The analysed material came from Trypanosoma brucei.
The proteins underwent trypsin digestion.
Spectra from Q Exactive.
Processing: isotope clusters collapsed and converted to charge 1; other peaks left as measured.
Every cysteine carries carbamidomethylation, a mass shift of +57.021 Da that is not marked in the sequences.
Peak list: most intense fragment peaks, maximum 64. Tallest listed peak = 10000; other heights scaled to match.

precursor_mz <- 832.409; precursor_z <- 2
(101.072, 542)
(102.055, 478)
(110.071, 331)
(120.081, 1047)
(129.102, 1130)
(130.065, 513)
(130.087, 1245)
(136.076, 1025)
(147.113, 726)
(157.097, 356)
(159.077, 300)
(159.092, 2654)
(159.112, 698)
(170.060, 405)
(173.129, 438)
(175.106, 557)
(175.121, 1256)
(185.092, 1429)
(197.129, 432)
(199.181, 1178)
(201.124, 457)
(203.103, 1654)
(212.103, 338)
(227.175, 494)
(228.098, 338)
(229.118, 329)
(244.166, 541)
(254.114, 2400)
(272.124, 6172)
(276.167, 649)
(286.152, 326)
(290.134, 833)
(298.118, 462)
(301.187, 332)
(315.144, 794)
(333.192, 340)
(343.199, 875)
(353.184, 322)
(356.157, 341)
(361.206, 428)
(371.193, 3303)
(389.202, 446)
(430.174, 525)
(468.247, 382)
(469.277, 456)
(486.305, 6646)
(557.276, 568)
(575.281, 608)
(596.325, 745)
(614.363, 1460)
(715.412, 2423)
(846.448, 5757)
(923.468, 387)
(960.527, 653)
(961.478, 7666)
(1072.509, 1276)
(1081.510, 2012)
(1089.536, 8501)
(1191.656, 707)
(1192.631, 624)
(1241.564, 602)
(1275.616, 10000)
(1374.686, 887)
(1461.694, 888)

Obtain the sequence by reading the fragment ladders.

Neutral precursor mass: 1662.803 Da, from m/z 832.409 at charge 2+.

In the y series, reading runs from the C-terminus and begins at water plus a proton (19.018):
y1 175.121: +156.103 = R
y2 276.167: +101.046 = T
y4 486.305: +210.138 = a gap that may be L/I + P (this step gives no order)
y5 614.363: +128.058 = Q
y6 715.412: +101.049 = T
y7 846.448: +131.036 = M
y8 961.478: +115.030 = D
y9 1089.536: +128.058 = Q
y10 1275.616: +186.080 = W
y11 1374.686: +99.070 = V
Final y -> MH+: 289.12 = a gap that this step does not resolve

b ladder from the N-terminus, baseline proton = 1.007:
b2 203.103: +202.096 = a gap that may be A + M, or T + T (this step gives no order)
b3 290.134: +87.031 = S
b4 389.202: +99.068 = V
b5 575.281: +186.079 = W

Sequence with mass gaps: [gap 202.096]SVWQDMTQ[gap 210.138]TR.

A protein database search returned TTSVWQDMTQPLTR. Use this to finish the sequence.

TT accounts for the 202.096 gap (calc. 202.095).
PL accounts for the 210.138 gap (calc. 210.137).
Calculated mass 1662.804 Da; observed 1662.803 Da.

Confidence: high, 99%
Ion assignments: 101.072 [Imm-Q], 159.092 [Imm-W], 175.106 [a2], 175.121 [y1], 185.092 [b2-H2O], 203.103 [b2], 272.124 [b3-H2O], 276.167 [y2], 290.134 [b3], 315.144 [int(WQ)], 361.206 [a4], 371.193 [b4-H2O], 389.202 [b4], 430.174 [int(WQD)], 469.277 [y4-NH3], 486.305 [y4], 557.276 [b5-H2O], 575.281 [b5], 614.363 [y5], 715.412 [y6], 846.448 [y7], 961.478 [y8], 1072.509 [y9-NH3], 1089.536 [y9], 1275.616 [y10], 1374.686 [y11]